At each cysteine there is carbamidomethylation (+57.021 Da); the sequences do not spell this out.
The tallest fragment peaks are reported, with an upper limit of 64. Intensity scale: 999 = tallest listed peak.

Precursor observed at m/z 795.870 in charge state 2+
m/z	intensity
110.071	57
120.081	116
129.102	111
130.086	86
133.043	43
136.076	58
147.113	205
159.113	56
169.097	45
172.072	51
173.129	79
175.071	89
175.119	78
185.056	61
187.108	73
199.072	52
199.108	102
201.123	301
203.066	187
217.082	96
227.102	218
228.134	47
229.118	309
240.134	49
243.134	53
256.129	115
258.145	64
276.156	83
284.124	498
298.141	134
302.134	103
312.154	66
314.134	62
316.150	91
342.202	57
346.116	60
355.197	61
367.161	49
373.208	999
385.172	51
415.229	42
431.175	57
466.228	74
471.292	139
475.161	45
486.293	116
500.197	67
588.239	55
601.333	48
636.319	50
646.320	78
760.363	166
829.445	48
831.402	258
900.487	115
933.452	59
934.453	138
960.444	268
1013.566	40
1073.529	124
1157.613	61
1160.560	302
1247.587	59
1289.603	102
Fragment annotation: 147.113 (y1 +K); 276.156 (y2 +E); 373.208 (y3 +P); 486.293 (y4 +L); 646.320 (y5 +C); 760.363 (y6 +N); 831.402 (y7 +A); 960.444 (y8 +E); 1073.529 (y9 +L); 1160.560 (y10 +S); 1289.603 (y11 +E); 203.066 (b2 +DS); 302.134 (b3 +V); 431.175 (b4 +E); 129.102 (y1-H2O); 130.086 (y1-NH3); 258.145 (y2-H2O); 355.197 (y3-H2O); 185.056 (b2-H2O); 284.124 (b3-H2O); 500.197 (b5-H2O); 175.071 (a2); 159.113 (int SV-CO); 169.097 (int SV-H2O); 173.129 (int SL-CO); 187.108 (int SV); 199.072 (int ES-H2O); 199.108 (int PE-CO); 201.123 (int SL); 217.082 (int ES); 227.102 (int PE); 229.118 (int VE); 243.134 (int LE); 298.141 (int SVE-H2O); 316.150 (int SVE); 346.116 (int ANC); 475.161 (int EANC); 133.043 (Imm-C(cam))
Rank 1: DSVESLEANCLPEK
ID confidence: almost certain, 99%
Formula: C65H107N17O27S; Matched intensity: 77%; Observed mass: 1589.725 Da; Residues whose order the peaks leave open: D1-S2

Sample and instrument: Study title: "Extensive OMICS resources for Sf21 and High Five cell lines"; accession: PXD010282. The study covers Spodoptera frugiperda and Trichoplusia ni. enzyme=trypsin. The software merged each recognised isotope cluster into one peak at charge 1.